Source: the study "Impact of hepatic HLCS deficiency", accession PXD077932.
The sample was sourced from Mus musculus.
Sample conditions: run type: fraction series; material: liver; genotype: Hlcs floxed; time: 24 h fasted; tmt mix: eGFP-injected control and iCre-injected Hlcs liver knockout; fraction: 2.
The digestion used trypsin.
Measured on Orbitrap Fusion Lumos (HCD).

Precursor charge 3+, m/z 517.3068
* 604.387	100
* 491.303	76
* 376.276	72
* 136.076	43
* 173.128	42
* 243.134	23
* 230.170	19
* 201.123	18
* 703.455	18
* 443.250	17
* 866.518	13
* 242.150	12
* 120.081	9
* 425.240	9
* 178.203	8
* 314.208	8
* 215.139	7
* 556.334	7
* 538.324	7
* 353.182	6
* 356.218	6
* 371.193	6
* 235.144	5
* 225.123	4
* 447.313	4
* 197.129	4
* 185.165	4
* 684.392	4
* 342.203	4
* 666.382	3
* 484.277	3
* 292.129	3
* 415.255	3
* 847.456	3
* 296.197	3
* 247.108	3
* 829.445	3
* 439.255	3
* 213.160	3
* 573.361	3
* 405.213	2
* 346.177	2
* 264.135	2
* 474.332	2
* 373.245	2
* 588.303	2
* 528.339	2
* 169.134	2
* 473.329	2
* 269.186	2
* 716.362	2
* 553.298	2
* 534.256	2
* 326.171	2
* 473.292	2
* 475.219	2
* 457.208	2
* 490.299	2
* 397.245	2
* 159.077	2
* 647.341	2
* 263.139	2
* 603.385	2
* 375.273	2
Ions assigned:
m/z 604.387: y3+
m/z 491.303: y2+
m/z 376.276: y1+
m/z 136.076: Y immonium
m/z 173.128: a2+
m/z 243.134: int(LE)
m/z 230.170: intact tag
m/z 201.123: b2+
m/z 703.455: y4+
m/z 443.250: b4+
m/z 866.518: y5+
m/z 242.150: int(LQ)
m/z 425.240: b4-H2O+
m/z 314.208: b3+
m/z 215.139: int(LE-CO)
m/z 556.334: b5+
m/z 538.324: b5-H2O+
m/z 353.182: int(ELQ-H2O)
m/z 356.218: int(LEL)
m/z 371.193: int(ELQ)
m/z 235.144: int(YV-CO)
m/z 225.123: int(LE-H2O)
m/z 185.165: int(VL-CO)
m/z 684.392: b6+
m/z 342.203: int(VLE)
m/z 666.382: b6-H2O+
m/z 484.277: int(LELQ)
m/z 292.129: int(QY)
m/z 415.255: a4+
m/z 847.456: b7+
m/z 296.197: b3-H2O+
m/z 829.445: b7-H2O+
m/z 213.160: int(VL)
m/z 405.213: int(LQY)
m/z 264.135: int(QY-CO)
m/z 528.339: a5+
m/z 534.256: int(ELQY)
m/z 473.292: y2-H2O+
m/z 263.139: int(YV)
Suggested sequence: TVLELQYVLDK(tmt) (confidence 0.99)
Mods: a TMT 6/10/11-plex tag on K11
Theoretical neutral mass: 1548.8966 Da
Matched intensity: 89%
Cleavages seen: 9 of 10
Protein: Caprin-1 (Caprin1, Q60865)
Location: 146-156
Species: Mus musculus
Residues whose order the peaks leave open: T1-V2